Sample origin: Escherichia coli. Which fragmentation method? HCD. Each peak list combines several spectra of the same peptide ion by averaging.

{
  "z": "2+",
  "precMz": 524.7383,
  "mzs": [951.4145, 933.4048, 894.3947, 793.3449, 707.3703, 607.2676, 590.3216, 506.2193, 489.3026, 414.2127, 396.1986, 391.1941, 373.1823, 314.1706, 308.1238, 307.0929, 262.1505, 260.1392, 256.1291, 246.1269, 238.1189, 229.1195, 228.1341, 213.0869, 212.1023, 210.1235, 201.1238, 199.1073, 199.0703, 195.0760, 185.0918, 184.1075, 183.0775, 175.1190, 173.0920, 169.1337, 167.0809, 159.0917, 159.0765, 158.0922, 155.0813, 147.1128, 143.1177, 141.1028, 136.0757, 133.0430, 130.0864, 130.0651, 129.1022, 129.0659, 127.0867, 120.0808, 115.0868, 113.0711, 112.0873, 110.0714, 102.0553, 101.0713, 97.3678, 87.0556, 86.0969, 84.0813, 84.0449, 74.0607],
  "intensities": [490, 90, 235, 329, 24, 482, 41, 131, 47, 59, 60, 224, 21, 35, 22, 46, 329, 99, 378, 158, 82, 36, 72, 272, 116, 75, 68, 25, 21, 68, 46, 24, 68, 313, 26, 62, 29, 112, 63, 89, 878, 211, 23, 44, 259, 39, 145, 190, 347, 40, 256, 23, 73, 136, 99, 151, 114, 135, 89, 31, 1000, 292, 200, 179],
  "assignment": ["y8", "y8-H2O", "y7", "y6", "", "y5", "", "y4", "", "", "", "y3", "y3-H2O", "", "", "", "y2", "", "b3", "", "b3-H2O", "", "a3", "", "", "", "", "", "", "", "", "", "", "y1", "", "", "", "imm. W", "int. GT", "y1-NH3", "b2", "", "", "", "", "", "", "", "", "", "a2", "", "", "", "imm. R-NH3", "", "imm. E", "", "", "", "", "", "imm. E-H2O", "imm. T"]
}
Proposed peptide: PGTWTDESR
Est. probability: 99%
Modified residues: none
Calculated monoisotopic mass: 1047.4621 Da
Bonds covered: 8 of 8
Residues whose order the peaks leave open: none